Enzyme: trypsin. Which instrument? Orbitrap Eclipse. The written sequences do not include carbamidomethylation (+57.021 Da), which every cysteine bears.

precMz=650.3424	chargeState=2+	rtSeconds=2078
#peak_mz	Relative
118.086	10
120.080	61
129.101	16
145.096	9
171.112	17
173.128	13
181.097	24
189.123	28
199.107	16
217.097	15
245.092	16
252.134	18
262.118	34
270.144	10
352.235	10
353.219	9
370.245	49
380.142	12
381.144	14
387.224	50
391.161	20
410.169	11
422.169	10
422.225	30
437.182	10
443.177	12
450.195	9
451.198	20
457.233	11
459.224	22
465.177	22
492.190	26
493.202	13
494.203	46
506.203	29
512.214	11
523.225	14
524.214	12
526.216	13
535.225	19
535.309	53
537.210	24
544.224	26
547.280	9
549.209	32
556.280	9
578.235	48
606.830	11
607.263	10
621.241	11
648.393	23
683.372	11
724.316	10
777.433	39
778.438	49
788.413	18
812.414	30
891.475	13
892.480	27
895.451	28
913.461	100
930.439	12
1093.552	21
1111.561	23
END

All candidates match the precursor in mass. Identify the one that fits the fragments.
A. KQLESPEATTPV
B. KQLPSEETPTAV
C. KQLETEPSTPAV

KQLPSEETPTAV, listed as B.

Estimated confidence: 99%
Annotated peaks: y1 (118.09) | y2-18 (171.11) | y2 (189.12) | int(PTA-18) (252.13) | int(PTA) (270.14) | b3-18 (352.24) | b3-17 (353.22) | b3 (370.25) | y4 (387.22) | int(PSEE) (443.18) | b8^2 (457.23) | int(PSEET) (544.22) | b10-18^2 (547.28) | b10^2 (556.28) | b6 (683.37) | b7 (812.41) | b8-18 (895.45) | b8 (913.46) | y9 (930.44) | b10-18 (1093.55) | b10 (1111.56)